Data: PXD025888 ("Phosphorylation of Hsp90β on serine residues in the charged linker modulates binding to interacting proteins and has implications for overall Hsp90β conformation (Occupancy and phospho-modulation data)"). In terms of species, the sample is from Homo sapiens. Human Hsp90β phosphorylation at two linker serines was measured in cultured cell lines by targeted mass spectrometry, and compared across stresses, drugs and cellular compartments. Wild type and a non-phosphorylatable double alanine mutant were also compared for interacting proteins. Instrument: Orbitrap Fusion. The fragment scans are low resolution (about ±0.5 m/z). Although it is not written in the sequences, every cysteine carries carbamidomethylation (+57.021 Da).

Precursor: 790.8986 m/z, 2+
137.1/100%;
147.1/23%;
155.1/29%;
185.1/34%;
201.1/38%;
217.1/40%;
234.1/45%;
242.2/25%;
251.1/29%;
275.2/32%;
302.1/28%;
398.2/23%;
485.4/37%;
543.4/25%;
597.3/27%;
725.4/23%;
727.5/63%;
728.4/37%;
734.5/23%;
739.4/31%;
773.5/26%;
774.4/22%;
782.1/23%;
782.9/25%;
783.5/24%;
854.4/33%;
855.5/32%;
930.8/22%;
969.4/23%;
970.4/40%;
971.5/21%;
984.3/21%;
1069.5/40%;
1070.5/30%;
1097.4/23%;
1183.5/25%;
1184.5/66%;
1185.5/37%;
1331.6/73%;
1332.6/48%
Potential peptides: {"NK(+8.01)FDVDAADEK(+8.01)FR(+10.01)": "high, 98%"}
Mods: a heavy SILAC label on K2, a heavy SILAC label on K11 and a heavy SILAC label on R13; Chemical formula: C50[13C]18H103N11[15N]8O23; Calculated mass: 1579.7841 Da; Precursor error: -0.9 ppm; Organism: Homo sapiens; Neutral mass: 1579.783 Da; Order not shown by the fragments: N1-K2, D4-V5, A8-D9, E10-F12
Annotation:
b6	727.5
b2-NH3	234.1
y8²⁺	485.4
b6+i	728.4
y1	185.1
y7	854.4
b2	251.1
y4	597.3
parent-NH3²⁺	782.9
y10	1183.5
y6	783.5
parent-H2O²⁺	782.1
b3	398.2
y8	969.4
b9	984.3